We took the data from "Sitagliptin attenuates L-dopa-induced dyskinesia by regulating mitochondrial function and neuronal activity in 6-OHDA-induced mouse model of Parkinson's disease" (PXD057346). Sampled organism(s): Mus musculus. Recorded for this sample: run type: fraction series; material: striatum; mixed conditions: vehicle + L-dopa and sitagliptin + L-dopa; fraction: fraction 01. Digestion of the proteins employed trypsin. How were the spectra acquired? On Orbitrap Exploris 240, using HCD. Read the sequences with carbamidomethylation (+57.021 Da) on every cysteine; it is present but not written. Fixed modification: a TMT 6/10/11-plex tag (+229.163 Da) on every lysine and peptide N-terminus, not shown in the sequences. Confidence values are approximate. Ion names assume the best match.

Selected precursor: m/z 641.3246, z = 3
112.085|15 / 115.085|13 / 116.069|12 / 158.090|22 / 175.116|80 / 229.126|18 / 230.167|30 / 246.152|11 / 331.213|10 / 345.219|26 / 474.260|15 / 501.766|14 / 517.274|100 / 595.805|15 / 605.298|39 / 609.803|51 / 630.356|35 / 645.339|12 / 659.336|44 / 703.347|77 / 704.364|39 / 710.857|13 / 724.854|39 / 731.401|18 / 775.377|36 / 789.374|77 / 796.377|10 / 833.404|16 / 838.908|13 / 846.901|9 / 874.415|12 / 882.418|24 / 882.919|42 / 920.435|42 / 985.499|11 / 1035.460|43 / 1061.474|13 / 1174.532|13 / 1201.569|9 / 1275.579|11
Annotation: 112.085 R-NH3 immonium, 158.090 y1-NH3, 175.116 y1, 229.126 y2-NH3, 230.167 cleaved tag, 246.152 y2, 331.213 b1, 345.219 y3, 474.260 y4, 501.766 b7++, 517.274 b3, 605.298 y5, 609.803 b9++, 630.356 b4, 659.336 b10++, 703.347 y12++, 704.364 y6, 724.854 b11++, 731.401 b5, 789.374 b12++, 796.377 y14++, 833.404 y7, 838.908 b13++, 920.435 y8, 985.499 b7-NH3, 1035.460 y9, 1174.532 y10-NH3, 1201.569 b9-NH3, 1275.579 y11-NH3
Call: TADLTRDSEVMEVAR [secure, 99%]
Elemental formula: C76[13C]4H137N22[15N]O29S
Matched intensity: 82%
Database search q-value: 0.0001
Species: Mus musculus